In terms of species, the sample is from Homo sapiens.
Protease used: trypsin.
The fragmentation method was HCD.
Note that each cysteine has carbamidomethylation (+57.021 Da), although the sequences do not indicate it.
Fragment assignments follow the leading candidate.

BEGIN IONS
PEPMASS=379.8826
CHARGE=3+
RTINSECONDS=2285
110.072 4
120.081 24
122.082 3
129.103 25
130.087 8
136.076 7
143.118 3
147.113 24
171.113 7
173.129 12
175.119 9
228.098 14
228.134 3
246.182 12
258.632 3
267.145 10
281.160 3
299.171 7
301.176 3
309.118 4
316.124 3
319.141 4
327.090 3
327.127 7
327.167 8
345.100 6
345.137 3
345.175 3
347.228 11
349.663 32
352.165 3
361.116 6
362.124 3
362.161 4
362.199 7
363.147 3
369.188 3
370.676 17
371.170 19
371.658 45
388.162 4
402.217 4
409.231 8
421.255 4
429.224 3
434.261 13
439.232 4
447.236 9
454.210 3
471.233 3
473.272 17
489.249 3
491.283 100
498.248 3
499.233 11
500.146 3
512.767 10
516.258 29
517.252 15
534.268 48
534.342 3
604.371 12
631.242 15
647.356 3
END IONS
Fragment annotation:
* 120.081 = imm. F
* 129.103 = y1-H2O
* 130.087 = y1-NH3
* 143.118 = int(LG-CO)
* 147.113 = y1
* 171.113 = int(LG)
* 246.182 = y2
* 258.632 = b5-H2O(2+)
* 319.141 = int(NGF)
* 345.175 = int(SLGS)
* 347.228 = y3
* 429.224 = b4-H2O
* 434.261 = y4
* 447.236 = b4
* 473.272 = y5-H2O
* 491.283 = y5
* 516.258 = b5-H2O
* 534.268 = b5
* 604.371 = y6
* 647.356 = b6
Potential peptides: {"KNGFSLGSTVK": "leaning", "NKGFSLGSTVK": "doubtful"}
Observed mass: 1136.626 Da